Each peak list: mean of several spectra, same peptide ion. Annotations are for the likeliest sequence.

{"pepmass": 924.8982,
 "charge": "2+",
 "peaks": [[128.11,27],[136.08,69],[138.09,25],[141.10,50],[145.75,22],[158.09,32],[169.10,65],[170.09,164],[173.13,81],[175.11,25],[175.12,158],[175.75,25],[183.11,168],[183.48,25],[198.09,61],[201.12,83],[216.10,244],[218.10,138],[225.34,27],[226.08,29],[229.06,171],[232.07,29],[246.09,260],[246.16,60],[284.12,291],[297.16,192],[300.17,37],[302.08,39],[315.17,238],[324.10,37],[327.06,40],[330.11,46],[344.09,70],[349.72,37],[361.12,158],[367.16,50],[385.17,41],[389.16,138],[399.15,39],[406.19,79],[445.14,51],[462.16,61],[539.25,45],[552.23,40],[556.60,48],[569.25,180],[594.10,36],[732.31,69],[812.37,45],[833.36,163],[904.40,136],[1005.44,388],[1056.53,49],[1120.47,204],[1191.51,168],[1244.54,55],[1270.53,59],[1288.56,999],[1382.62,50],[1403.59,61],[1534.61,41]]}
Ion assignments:
175.12 → y(1)
246.16 → y(2)
406.19 → y(3)
569.25 → y(4)
732.31 → y(5)
833.36 → y(6)
904.40 → y(7)
1005.44 → y(8)
1120.47 → y(9)
1191.51 → y(10)
1288.56 → y(11)
1403.59 → y(12)
1534.61 → y(13)
201.12 → b(2)
315.17 → b(3)
158.09 → y(1)-NH3
389.16 → y(3)-NH3
552.23 → y(4)-NH3
1270.53 → y(11)-H2O
183.11 → b(2)-H2O
297.16 → b(3)-H2O
173.13 → a(2)
141.10 → internal PA-CO
169.10 → internal PA
198.09 → internal TN-H2O
216.10 → internal TN
218.10 → internal NM-CO
232.07 → internal C(cam)A
246.09 → internal NM
284.12 → internal DPA
324.10 → internal YC(cam)
361.12 → internal NMD
385.17 → internal PADT
399.15 → internal DPAD
462.16 → internal TNMD
136.08 → immonium Y
Proposed sequence: VTNMDPADTATYYC(cam)AR
Est. probability: 99%
Not ruled out: none close
Theoretical neutral mass: 1847.7818 Da; Matched intensity: 81%; Order taken from the database: V1-T2

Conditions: Peptides were fragmented with HCD.